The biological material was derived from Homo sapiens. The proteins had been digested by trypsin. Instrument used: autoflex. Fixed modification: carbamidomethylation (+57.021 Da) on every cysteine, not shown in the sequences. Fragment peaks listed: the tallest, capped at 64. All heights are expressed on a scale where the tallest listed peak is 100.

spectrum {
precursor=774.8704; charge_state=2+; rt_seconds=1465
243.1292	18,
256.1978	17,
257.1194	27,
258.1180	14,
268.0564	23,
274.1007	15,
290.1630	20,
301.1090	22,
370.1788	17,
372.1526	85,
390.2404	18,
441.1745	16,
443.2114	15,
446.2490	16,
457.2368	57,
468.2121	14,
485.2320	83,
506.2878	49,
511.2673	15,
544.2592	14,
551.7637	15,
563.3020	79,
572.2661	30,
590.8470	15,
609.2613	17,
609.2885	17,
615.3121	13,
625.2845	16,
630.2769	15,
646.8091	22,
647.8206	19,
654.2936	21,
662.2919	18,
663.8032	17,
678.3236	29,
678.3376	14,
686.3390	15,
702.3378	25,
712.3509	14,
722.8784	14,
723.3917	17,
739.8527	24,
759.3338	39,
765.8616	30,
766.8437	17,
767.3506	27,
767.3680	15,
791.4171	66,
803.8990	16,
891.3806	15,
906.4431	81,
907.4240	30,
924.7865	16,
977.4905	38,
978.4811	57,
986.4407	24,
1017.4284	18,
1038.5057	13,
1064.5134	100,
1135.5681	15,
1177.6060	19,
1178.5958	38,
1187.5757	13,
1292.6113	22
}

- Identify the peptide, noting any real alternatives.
  AGQDISADLDGPPHR - firm

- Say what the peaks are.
  1064.5134: y(10); 372.1526: b(4); 485.2320: b(5); 906.4431: y(8); 563.3020: y(5); 791.4171: y(7); 506.2878: y(4); 977.4905: y(9); 765.8616: prec-H2O++; 572.2661: b(6); 257.1194: b(3); 702.3378: y(13)-NH3++; 986.4407: b(10); 646.8091: y(12)++; 1292.6113: y(12); 1177.6060: y(11); 625.2845: b(7)-H2O; 468.2121: b(5)-NH3; 678.3376: y(6)

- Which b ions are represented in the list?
  b3, b4, b5, b6 and b10.